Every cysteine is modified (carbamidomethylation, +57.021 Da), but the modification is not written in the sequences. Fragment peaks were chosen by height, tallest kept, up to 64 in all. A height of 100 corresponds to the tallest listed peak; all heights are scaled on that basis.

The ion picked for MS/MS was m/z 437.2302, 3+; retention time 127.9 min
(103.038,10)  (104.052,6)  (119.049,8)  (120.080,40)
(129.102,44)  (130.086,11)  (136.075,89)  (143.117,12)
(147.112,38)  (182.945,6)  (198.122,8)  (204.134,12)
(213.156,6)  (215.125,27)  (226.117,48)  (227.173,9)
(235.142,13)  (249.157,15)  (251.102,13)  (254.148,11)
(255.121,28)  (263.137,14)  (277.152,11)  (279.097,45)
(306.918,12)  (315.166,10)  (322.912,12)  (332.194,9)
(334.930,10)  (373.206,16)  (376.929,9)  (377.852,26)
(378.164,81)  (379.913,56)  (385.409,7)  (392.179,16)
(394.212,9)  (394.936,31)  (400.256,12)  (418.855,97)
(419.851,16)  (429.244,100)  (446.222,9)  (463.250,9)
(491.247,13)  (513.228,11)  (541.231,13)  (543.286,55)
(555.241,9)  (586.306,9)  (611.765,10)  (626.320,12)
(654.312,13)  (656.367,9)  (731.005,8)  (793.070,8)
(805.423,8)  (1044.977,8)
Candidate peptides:
- YDVYLINPQGK	high
Mods: none | Molecular formula: C61H92N14O18 | Theoretical neutral mass: 1308.6714 Da | Share of listed intensity explained: 57% | Bonds covered: 9 of 10 | From protein: Methyl-CpG-binding protein 2 (MECP2, P51608) | Organism: Homo sapiens | Neutral mass: 1308.669 Da | Order not fixed by the main ion series: Y1-D2
Ions assigned:
429.244  y_4+
136.075  Y immonium
378.164  b_3+
543.286  y_5+
226.117  PQ internal
279.097  b_2+
129.102  y_1-H2O+
147.112  y_1+
215.125  y_4++
249.157  YL-CO internal
263.137  VY internal
491.247  DVYL internal
541.231  b_4+
654.312  b_5+
251.102  a_2+
235.142  VY-CO internal
626.320  a_5+
204.134  y_2+
277.152  YL internal
130.086  y_1-NH3+
315.166  y_3-NH3+
332.194  y_3+
227.173  LI internal
656.367  y_6+
198.122  PQ-CO internal

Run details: The sample was taken from Homo sapiens. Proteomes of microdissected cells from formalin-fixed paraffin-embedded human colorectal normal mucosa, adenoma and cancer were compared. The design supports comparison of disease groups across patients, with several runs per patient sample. Experimental condition: material: colorectal tissue, microdissected cells (FFPE); clinical group: normal mucosa. The enzyme used for digestion was trypsin. Fragmentation technique: HCD.